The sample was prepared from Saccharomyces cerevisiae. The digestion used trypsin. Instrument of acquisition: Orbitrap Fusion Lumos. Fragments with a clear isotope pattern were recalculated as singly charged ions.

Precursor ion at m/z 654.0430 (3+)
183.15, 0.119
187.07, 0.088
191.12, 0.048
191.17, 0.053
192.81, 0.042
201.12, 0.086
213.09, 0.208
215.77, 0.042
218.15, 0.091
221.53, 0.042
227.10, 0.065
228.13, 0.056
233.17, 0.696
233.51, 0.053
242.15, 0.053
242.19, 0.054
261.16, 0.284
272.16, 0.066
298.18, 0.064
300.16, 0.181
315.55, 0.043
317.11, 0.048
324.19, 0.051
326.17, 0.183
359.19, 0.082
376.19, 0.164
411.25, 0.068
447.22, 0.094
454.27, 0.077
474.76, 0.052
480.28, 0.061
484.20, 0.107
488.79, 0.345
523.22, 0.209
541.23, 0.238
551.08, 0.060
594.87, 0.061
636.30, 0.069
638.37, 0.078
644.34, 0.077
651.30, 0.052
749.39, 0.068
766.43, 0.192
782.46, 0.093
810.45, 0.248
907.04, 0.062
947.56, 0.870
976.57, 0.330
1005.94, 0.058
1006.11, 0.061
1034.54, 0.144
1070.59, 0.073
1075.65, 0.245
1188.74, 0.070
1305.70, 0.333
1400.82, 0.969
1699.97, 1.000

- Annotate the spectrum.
  - 218.15: y2
- 947.56: y9
- 1075.65: y10
- 1188.74: y11
- 594.87: y11++
- 1400.82: y13
- 1699.97: y16
- 907.04: y17++
- 261.16: b2
- 376.19: b3
- 447.22: b4
- 201.12: y2-NH3
- 233.17: a2
- 187.07: int DA
- 213.09: int PD
- 242.19: int IK
- 300.16: int IDA
- 326.17: int LPD
- 454.27: int PDIK

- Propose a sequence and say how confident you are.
  FIDALPDIKPLTSAFLAK, secure, 99%

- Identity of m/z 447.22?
  The peak at m/z 447.22 comes from b4, that is, the first 4 residues (FIDA), charge 1+.

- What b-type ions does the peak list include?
  b2, b3 and b4.

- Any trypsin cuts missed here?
  Missed sites: 0.